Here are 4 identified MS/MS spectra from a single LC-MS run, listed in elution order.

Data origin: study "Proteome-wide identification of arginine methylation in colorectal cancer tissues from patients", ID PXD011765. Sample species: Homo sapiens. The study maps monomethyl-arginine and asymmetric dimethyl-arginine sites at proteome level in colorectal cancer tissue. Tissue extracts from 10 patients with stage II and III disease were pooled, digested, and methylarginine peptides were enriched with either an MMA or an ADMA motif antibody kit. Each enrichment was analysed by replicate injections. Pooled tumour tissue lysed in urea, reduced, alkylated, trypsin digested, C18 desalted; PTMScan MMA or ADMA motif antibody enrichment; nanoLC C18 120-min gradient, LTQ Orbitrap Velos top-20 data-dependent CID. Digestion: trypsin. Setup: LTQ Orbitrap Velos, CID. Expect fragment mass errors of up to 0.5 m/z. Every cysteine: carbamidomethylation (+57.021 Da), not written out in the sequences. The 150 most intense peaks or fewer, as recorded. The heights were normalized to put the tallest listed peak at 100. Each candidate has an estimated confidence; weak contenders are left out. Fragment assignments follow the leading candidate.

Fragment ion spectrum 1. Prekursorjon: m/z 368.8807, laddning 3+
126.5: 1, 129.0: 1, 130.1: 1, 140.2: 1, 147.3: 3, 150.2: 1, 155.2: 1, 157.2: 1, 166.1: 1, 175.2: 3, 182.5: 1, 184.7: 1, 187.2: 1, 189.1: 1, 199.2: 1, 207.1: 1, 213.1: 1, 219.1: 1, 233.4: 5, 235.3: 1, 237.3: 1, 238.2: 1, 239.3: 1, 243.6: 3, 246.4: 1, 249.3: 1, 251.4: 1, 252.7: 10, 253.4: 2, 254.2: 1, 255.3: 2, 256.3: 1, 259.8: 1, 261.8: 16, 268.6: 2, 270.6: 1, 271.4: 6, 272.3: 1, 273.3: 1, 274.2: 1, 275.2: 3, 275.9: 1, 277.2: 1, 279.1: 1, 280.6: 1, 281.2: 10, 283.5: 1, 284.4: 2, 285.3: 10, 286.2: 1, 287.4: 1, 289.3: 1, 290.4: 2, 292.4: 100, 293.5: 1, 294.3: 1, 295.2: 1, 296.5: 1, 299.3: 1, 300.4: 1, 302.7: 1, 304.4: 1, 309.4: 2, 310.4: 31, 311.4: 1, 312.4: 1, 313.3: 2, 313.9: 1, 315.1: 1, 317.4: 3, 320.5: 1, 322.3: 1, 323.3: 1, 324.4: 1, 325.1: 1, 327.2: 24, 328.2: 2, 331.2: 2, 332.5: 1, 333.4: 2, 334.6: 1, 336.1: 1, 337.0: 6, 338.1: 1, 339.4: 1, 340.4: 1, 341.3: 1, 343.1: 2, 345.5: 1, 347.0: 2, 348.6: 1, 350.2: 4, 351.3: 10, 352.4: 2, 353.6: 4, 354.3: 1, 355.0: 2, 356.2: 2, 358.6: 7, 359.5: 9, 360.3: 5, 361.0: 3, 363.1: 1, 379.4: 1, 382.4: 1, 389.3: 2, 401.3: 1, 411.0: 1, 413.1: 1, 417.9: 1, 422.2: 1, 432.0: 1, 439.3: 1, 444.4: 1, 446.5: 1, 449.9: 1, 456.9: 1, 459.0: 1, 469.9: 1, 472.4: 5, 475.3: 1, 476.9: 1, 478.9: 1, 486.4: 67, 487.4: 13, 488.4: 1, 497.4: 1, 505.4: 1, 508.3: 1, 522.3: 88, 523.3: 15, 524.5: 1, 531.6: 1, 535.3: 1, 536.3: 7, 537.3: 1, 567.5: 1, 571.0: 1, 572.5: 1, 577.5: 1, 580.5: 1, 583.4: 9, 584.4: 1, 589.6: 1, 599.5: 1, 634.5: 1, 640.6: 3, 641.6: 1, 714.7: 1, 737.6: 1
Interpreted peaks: y3 (389.3); y4 (486.4); y5 (583.4); y5^2 (292.4); y6 (640.6); b3 (271.4); b5^2 (233.4); b6 (522.3); b6^2 (261.8); b7^2 (310.4); b4-17 (351.3); b6-18^2 (252.7); b4-17 M+1 (352.4); y4 M+1 (487.4); b6 M+1 (523.3); y5 M+1 (584.4); y6 M+1 (641.6)
Candidates:
1. RGGPPGPPISR(me)	0.99

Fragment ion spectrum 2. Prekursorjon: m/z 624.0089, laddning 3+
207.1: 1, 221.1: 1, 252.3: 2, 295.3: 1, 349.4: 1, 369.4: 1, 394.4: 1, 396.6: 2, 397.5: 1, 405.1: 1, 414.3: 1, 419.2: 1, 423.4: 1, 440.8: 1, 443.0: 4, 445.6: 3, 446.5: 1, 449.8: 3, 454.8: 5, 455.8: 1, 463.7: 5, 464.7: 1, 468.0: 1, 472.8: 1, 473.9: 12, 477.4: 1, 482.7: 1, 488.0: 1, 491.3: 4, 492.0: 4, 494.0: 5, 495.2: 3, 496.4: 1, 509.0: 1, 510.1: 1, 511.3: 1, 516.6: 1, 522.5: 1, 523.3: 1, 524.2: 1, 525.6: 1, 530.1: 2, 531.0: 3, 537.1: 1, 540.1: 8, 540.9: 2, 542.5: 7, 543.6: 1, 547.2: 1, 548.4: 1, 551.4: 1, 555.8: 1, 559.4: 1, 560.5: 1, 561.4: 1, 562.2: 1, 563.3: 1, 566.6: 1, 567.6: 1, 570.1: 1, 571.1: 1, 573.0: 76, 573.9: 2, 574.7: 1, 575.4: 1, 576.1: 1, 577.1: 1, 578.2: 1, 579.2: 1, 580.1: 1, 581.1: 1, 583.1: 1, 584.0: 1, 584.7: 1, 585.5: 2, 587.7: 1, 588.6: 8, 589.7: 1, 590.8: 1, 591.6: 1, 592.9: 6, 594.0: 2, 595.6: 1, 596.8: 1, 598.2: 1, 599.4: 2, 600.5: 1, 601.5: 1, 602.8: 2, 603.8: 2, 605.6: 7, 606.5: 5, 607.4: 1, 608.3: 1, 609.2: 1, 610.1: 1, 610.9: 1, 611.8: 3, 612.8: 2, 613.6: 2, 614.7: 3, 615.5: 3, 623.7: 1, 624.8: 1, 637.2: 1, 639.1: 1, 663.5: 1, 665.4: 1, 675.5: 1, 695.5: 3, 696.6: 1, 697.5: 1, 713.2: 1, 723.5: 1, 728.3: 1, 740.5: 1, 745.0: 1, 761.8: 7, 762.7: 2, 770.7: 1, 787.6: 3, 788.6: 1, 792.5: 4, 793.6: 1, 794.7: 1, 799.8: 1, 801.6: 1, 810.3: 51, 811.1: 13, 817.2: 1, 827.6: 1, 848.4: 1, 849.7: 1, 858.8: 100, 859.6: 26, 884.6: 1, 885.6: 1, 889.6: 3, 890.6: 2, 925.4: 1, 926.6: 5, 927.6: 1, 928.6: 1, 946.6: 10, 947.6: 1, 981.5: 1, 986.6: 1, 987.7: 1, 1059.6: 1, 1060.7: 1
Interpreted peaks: y7 (695.5); y8 (792.5); y9 (889.6); y10^2 (494.0); y11^2 (542.5); y17^2 (810.3); y18^2 (858.8); y18^3 (573.0); b9 (787.6); b10^2 (443.0); b11^2 (491.3); b12^2 (540.1); b13^2 (588.6); y7 M+1 (696.6); b9 M+1 (788.6); y8 M+1 (793.6); y9 M+1 (890.6)
Candidates:
1. GPPPPGR(me)GGPPPPPPPATGR	0.90

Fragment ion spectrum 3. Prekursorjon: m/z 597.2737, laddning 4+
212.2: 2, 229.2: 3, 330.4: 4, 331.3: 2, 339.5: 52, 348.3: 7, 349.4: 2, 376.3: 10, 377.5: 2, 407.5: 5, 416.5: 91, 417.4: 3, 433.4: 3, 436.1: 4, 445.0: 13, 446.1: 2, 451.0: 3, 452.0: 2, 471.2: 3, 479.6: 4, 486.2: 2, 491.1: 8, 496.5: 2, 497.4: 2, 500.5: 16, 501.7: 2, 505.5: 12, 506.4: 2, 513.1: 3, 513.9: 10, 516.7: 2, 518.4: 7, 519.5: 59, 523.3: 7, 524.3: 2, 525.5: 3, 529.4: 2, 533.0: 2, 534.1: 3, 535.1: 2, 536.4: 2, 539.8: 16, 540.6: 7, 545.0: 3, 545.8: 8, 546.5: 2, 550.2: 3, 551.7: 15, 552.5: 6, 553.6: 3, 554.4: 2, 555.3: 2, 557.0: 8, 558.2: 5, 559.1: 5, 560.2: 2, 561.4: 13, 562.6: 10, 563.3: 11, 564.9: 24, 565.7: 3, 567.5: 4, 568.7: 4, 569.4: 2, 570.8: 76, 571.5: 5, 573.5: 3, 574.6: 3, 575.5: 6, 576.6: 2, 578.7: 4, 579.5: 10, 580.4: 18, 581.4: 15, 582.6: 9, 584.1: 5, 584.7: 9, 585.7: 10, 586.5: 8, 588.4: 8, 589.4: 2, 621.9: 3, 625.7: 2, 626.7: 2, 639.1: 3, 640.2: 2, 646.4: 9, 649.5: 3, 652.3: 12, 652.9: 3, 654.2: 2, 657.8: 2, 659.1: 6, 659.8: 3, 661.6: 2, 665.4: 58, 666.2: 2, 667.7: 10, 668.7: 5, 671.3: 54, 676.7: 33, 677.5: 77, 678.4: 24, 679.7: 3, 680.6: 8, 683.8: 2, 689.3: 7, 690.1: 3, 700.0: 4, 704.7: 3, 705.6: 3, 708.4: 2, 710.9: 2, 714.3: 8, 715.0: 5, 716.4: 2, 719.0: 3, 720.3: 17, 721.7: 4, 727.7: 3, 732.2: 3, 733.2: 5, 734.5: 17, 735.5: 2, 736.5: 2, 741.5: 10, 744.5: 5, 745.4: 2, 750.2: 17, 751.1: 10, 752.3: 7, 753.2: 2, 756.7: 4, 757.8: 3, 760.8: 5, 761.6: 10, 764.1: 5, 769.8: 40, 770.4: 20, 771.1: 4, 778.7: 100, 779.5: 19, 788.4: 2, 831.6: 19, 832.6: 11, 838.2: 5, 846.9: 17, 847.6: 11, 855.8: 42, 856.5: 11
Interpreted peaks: y4 (523.3); y6 (677.5); y6^2 (339.5); y7 (734.5); y8 (831.6); y8^2 (416.5); y9^2 (445.0); y21^3 (671.3); y22^3 (720.3); b3 (229.2); b4 (376.3); b15^2 (676.7); b16^2 (750.2); b17^2 (778.7); b19^2 (855.8); b10^2 or y4-18 (505.5); b6-17 or y5-17 (563.3); y5 or b6 (580.4); b4 M+1 (377.5); y4 M+1 (524.3); y6 M+1 (678.4); y8 M+1 (832.6)
Candidates:
1. GGNFGFGDSR(me)GGGGNFGPGPGSNFR	0.99

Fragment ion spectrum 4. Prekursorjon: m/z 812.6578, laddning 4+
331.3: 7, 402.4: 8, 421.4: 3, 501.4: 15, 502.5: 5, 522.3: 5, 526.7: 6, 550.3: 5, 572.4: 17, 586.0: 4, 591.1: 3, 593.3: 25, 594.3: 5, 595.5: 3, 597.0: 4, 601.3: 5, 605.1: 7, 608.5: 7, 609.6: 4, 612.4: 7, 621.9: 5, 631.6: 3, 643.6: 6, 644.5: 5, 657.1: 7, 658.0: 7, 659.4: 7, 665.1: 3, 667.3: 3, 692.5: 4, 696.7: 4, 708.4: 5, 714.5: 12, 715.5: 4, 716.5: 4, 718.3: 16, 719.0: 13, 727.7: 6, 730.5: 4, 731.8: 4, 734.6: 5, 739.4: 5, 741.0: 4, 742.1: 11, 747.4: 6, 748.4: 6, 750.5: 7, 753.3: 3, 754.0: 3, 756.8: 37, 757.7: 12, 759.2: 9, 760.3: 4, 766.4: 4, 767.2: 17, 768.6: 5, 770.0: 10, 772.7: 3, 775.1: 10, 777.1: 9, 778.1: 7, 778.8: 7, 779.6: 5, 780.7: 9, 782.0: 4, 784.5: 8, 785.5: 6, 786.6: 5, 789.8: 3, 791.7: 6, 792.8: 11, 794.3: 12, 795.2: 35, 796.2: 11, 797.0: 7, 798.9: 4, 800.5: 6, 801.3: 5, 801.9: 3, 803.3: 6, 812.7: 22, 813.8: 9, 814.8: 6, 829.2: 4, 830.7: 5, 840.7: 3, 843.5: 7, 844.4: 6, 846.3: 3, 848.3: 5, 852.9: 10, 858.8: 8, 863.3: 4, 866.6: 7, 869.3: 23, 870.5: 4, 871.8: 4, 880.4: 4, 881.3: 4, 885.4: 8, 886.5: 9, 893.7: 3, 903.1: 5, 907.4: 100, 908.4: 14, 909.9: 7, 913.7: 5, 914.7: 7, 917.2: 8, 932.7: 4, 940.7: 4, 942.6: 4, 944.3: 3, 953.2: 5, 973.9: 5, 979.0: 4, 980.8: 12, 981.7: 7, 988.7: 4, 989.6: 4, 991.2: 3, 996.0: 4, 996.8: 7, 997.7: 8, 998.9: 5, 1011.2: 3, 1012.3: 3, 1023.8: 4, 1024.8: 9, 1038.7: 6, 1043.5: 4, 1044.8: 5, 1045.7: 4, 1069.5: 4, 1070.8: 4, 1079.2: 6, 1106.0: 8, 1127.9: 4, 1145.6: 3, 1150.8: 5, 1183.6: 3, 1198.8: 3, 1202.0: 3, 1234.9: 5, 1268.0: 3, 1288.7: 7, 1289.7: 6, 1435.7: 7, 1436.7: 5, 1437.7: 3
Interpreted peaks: y3 (331.3); y4 (402.4); y5 (501.4); y6 (572.4); y8 (714.5); y12 (1038.7); y17^2 (756.8); y19^2 (858.8); y20^2 (907.4); y21^2 (980.8); b5 (522.3); b6 (593.3); b12 (1288.7); b13 (1435.7); b16^2 (869.3); y5 M+1 (502.5); b6 M+1 (594.3); y8 M+1 (715.5); b12 M+1 (1289.7); b13 M+1 (1436.7)
Candidates:
1. GYPGFAPSYGYQFPGFPAAAYGPVAAAAVAAAR(me)	0.99